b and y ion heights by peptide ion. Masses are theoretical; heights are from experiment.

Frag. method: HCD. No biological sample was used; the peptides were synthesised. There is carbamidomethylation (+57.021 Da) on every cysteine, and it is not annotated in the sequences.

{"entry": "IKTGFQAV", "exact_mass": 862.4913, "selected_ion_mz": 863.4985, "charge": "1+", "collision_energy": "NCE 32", "peaks": [[118.086, 170, "y1"], [242.186, 629, "b2"], [317.182, 430, "y3"], [343.234, 539, "b3"], [400.255, 140, "b4"], [464.250, 90, "y4"], [547.324, 460, "b5"], [622.320, 480, "y6"], [675.382, 819, "b6"], [746.420, 999, "b7"], [750.414, 889, "y7"]]}

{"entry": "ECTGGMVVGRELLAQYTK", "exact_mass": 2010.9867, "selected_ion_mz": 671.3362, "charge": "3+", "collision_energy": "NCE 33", "peaks": [[147.113, 360, "y1"], [248.160, 330, "y2"], [270.145, 40, "y4 2+"], [290.081, 200, "b2"], [411.224, 290, "y3"], [539.282, 100, "y4"], [589.830, 360, "y10 2+"], [610.320, 180, "y5"], [639.364, 529, "y11 2+"], [688.898, 460, "y12 2+"], [723.404, 140, "y6"], [754.419, 230, "y13 2+"], [782.929, 500, "y14 2+"], [811.440, 939, "y15 2+"], [861.964, 999, "y16 2+"], [941.979, 60, "y17 2+"], [1178.653, 50, "y10"], [1277.721, 50, "y11"]]}

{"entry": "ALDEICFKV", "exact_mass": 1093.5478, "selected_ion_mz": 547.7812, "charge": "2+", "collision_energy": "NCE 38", "peaks": [[118.086, 60, "y1"], [185.128, 769, "b2"], [246.181, 999, "y2"], [300.155, 390, "b3"], [393.250, 470, "y3"], [429.198, 140, "b4"], [553.280, 829, "y4"], [666.364, 360, "y5"], [795.407, 200, "y6"], [910.434, 649, "y7"], [1023.518, 60, "y8"]]}

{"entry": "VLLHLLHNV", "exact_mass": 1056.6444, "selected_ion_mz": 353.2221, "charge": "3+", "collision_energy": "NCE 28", "peaks": [[118.086, 50, "y1"], [213.160, 120, "b2"], [232.129, 240, "y2"], [366.711, 999, "y6 2+"], [369.188, 410, "y3"], [413.769, 40, "b7 2+"], [423.253, 300, "y7 2+"], [479.795, 270, "y8 2+"], [482.272, 240, "y4"], [576.387, 40, "b5"], [595.356, 360, "y5"], [689.471, 40, "b6"], [732.415, 410, "y6"], [845.499, 40, "y7"]]}

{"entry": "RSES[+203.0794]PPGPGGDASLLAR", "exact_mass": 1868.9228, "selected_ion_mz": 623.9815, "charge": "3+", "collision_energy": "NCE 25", "peaks": [[175.119, 30, "y1"], [246.156, 40, "y2"], [359.240, 60, "y3"], [373.183, 10, "b3"], [380.677, 50, "b5 2+"], [429.204, 40, "b6 2+"], [457.714, 10, "b7 2+"], [472.324, 50, "y4"], [478.762, 999, "y10 2+"], [506.241, 10, "b8 2+"], [555.799, 70, "y12 2+"], [559.356, 160, "y5"], [604.325, 410, "y13 2+"], [630.393, 180, "y6"], [663.294, 220, "b4"], [745.420, 110, "y7"], [760.347, 10, "b5"], [802.442, 160, "y8"], [859.463, 220, "y9"], [914.421, 589, "b7"], [956.516, 230, "y10"], [1013.537, 230, "y11"], [1110.590, 140, "y12"]]}

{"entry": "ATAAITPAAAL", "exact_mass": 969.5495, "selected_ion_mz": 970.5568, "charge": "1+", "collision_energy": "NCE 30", "peaks": [[132.102, 20, "y1"], [173.092, 40, "b2"], [203.139, 30, "y2"], [244.129, 140, "b3"], [274.176, 70, "y3"], [315.166, 460, "b4"], [345.213, 30, "y4"], [428.250, 200, "b5"], [442.266, 999, "y5"], [529.298, 220, "b6"], [543.314, 260, "y6"], [626.351, 40, "b7"], [697.388, 40, "b8"], [768.425, 60, "b9"], [839.462, 20, "b10"]]}

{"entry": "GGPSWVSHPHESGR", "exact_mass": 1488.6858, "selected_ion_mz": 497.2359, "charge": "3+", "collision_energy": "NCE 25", "peaks": [[115.050, 49, "b2"], [299.135, 98, "b4"], [319.172, 24, "y3"], [341.667, 317, "y6 2+"], [410.196, 146, "y7 2+"], [448.215, 49, "y4"], [453.217, 122, "b9 2+"], [453.712, 317, "y8 2+"], [485.214, 122, "b5"], [503.247, 731, "y9 2+"], [584.283, 24, "b6"], [585.274, 49, "y5"], [596.286, 999, "y10 2+"], [639.802, 804, "y11 2+"], [682.327, 292, "y6"], [688.329, 268, "y12 2+"], [906.418, 49, "y8"]]}